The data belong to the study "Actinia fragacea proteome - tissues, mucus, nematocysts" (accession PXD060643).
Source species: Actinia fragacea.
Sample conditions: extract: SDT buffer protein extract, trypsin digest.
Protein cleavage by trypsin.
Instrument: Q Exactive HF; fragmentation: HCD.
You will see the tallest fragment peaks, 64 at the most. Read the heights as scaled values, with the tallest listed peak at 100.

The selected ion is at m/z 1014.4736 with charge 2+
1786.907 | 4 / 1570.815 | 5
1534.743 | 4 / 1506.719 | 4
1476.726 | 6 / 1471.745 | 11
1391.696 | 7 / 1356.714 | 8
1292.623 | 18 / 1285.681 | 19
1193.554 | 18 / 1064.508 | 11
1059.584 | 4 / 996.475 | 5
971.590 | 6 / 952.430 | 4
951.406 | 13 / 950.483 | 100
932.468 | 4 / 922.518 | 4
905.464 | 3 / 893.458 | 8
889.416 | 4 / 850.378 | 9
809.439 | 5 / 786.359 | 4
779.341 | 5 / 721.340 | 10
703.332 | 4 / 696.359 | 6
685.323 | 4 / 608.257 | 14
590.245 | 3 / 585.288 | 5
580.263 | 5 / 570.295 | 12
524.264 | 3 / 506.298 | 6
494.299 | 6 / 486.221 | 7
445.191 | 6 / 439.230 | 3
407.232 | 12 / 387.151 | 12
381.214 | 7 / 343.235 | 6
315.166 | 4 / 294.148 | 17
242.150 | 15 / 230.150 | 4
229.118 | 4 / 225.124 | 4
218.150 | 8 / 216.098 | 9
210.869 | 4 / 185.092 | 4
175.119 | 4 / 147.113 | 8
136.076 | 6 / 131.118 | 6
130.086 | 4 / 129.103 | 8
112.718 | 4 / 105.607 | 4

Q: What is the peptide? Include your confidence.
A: YSPSSDVVELTANNFNDR
Confidence: firm, 99%

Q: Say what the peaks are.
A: 136.076 [Imm-Y] | 175.119 [y1] | 696.359 [y12^2] | 779.341 [y6] | 850.378 [y7] | 889.416 [y16^2] | 1064.508 [y9] | 1193.554 [y10] | 1292.623 [y11] | 1391.696 [y12] | 1506.719 [y13]

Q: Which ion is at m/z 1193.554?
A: The m/z 1193.554 peak is y10, meaning the last 10 residues (ELTANNFNDR), charge 1+.

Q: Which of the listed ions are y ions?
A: y1, y6, y7, y9, y10, y11, y12, y13 and y16.